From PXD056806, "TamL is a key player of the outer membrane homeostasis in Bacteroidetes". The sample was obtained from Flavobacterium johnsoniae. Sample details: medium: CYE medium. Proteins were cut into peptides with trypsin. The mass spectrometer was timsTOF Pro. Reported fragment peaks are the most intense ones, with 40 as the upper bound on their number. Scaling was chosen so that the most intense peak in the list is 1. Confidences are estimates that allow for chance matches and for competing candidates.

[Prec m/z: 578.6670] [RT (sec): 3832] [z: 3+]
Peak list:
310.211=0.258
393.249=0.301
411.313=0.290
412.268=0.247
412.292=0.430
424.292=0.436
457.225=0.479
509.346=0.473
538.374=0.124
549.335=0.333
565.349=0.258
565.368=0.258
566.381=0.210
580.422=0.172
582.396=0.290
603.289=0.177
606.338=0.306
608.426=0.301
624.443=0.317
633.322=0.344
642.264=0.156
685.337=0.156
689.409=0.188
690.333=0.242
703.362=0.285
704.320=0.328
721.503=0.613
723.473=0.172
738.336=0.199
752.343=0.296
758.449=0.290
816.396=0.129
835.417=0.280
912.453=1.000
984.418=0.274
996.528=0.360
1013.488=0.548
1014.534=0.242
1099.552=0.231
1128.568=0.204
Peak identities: y7 at 912.453, y8 +T at 1013.488, b4 at 412.292, b5 +P at 509.346, b7 +VI at 721.503, int(PVI) at 310.211, int(KVPV) at 424.292
Potential peptides:
  ALKVPVITPDFKDYK, probability 90%
Modifications: none
Molecular formula: C83H132N18O22
Precursor mass error: +1.6 ppm
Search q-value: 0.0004
Source protein: UPF0246 protein Fjoh_4905 (Fjoh_4905, A5FA67)